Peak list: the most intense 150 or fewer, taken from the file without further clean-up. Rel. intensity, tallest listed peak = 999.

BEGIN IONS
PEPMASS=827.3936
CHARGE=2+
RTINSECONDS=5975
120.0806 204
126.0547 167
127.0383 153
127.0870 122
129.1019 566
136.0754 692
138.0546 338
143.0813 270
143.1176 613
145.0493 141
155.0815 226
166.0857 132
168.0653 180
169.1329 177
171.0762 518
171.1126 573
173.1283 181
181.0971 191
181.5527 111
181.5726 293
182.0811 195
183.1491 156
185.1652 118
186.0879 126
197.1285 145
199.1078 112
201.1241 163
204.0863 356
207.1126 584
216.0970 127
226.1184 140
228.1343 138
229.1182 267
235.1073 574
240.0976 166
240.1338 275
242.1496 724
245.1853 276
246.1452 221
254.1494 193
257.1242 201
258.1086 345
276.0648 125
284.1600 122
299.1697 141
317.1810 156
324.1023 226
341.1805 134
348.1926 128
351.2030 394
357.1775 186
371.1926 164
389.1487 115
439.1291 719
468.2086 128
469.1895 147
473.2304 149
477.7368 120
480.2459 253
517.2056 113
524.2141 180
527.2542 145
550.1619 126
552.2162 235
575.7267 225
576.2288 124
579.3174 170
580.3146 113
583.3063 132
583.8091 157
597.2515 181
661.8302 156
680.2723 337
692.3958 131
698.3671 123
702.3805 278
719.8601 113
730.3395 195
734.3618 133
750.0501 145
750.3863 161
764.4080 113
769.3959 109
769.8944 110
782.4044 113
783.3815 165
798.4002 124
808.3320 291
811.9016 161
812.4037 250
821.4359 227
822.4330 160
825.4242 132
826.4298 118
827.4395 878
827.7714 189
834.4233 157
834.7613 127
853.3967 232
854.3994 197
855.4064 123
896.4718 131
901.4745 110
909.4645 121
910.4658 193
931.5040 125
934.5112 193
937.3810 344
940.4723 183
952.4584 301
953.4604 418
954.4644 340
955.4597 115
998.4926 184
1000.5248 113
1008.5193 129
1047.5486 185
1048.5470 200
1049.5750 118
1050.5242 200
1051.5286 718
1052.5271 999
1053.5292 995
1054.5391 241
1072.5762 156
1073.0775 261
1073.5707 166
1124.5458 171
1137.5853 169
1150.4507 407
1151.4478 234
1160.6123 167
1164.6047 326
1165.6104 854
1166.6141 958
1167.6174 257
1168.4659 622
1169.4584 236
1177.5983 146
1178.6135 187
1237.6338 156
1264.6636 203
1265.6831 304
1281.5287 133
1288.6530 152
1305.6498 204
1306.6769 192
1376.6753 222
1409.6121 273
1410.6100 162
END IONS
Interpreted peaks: 136.0754: imm Y | 245.1853: y2 | 324.1023: b2 | 439.1291: b3 | 552.2162: b4 | 680.2723: b5 | 808.3320: b6 | 937.3810: b7 | 1150.4507: b10-H2O | 1151.4478: b10-H2O M+1 | 1168.4659: b10 | 1281.5287: b11 | 1409.6121: b13 | 1410.6100: b13 M+1
Shortlist:
1) YC(+57.02)DLQQESSGIAGIL	0.99
Elemental formula: C70H112N18O26S | Calculated monoisotopic mass: 1652.7716 Da | Error: +0.6 ppm | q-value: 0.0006 | Protein match: Prolyl endopeptidase (PREP, P48147) | Residues: 263-277 | Taxon: Homo sapiens | Order not shown by the fragments: Y1-C2, S8-G10, A12-G13

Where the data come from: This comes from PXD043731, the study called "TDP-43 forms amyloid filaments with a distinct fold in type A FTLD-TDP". The sample originates from Homo sapiens. enzyme=chymotrypsin. These are HCD spectra acquired on Orbitrap Eclipse.